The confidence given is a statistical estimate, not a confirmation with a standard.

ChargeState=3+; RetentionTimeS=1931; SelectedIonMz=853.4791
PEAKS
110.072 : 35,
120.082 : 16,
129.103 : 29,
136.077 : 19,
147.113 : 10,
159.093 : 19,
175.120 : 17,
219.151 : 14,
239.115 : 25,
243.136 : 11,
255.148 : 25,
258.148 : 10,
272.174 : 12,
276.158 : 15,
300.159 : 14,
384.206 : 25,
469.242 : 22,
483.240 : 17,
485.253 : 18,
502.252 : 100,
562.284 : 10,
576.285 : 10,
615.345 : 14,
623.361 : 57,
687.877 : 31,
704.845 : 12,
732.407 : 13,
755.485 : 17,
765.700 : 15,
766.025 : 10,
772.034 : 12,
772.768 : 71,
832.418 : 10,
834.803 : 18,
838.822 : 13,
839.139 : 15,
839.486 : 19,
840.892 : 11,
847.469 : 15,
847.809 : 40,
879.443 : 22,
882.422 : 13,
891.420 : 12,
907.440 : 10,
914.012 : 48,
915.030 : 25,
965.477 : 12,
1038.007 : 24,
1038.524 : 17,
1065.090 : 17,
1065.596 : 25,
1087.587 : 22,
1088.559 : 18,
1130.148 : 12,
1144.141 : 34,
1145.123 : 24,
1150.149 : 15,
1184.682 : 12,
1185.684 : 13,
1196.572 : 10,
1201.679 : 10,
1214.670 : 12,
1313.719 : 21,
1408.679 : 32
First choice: IEGIYRPILEENGYRTLGVIPR
Probability correct: 90%
Alternatives: none
Modified residues: none; Calculated mass: 2557.4017 Da; Precursor error: +5.4 ppm; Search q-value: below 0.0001; Source protein: DRTGG domain-containing protein (SAMN02745219_01242, A0A1M6EMC6); Position in protein: 178-199; Residues whose order the peaks leave open: I1-E2, I4-R6, P7-E10, N12-R15, T16-V19
Labelled peaks:
m/z 175.120: y1+
m/z 272.174: y2+
m/z 755.485: y7+
m/z 623.361: y11++
m/z 687.877: y12++
m/z 914.012: y16++
m/z 1130.148: y19++
m/z 772.768: y20+++
m/z 243.136: b2+
m/z 300.159: b3+
m/z 732.407: b6+
m/z 1184.682: b10+
m/z 1313.719: b11+
m/z 1087.587: b19++
m/z 1144.141: b20++
m/z 255.148: y2-NH3+
m/z 1065.090: y18-NH3++
m/z 1150.149: y20-NH3++
m/z 1214.670: y21-NH3++
m/z 847.469: precursor-H2O+++
m/z 847.809: precursor-NH3+++
m/z 136.077: Y immonium
m/z 1065.596: y18-NH3++ 13C
m/z 1185.684: b10+ 13C
Apparently also in the isolation window: FVHTPM[Oxidation]VHWPDSMVTYIPEEK, 3+, precursor 853.75. Ions: y1+ 147.113, y2+ 276.158, b3+ 384.206, b4+ 485.253, y4+ 502.252, b8+ 965.477, y12+ 1408.679

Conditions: Source species: Desulfofundulus sp. TPOSR. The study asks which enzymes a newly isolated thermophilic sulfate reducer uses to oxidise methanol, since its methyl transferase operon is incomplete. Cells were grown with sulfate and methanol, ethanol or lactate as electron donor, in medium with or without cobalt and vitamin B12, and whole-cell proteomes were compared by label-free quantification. Recorded for this sample: strain: TPOSR (DSM 110707); genome: GCF_011393055.1; material: cells; treatment: lactate (20 mM) as electron donor; time: mid-exponential phase. Proteolysis: trypsin. Data were collected with HCD fragmentation on Orbitrap Exploris 480.